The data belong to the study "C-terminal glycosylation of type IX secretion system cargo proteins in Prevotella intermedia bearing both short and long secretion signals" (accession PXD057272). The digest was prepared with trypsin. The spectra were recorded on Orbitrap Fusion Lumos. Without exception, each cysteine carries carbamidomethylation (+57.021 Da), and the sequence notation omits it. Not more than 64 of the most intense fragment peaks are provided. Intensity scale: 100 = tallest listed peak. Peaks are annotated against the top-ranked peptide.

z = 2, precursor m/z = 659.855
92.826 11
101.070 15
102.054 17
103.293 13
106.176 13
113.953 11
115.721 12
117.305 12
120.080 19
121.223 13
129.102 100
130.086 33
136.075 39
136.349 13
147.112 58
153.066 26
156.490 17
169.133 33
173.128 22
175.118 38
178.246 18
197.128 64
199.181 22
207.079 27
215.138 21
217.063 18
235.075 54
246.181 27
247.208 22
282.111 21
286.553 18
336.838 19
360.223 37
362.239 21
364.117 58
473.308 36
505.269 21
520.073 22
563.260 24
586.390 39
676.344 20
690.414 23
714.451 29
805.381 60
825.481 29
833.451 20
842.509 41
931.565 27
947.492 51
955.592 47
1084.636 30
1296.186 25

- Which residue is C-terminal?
  Lysine, i.e. K.

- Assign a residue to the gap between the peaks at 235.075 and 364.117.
  Gap 129.042: glutamate (E), residue mass 129.043.

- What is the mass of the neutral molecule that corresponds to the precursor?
  Taking the proton mass 1.00728 off the m/z and then multiplying by 2 gives 1317.695 Da.

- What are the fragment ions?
  147.112 = y1 +K | 246.181 = y2 +V | 360.223 = y3 +N | 473.308 = y4 +L | 586.390 = y5 +L | 714.451 = y6 +Q | 842.509 = y7 +Q | 955.592 = y8 +L | 1084.636 = y9 +E | 235.075 = b2 +M[+15.9949]S | 364.117 = b3 +E | 129.102 = y1-18 | 130.086 = y1-17 | 825.481 = y7-17 | 217.063 = b2-18 | 207.079 = a2 | 101.070 = imm(Q) | 102.054 = imm(E)

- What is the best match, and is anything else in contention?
  M[+15.9949]SELQQLLNVK
Match probability: 99%

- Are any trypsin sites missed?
  None were missed.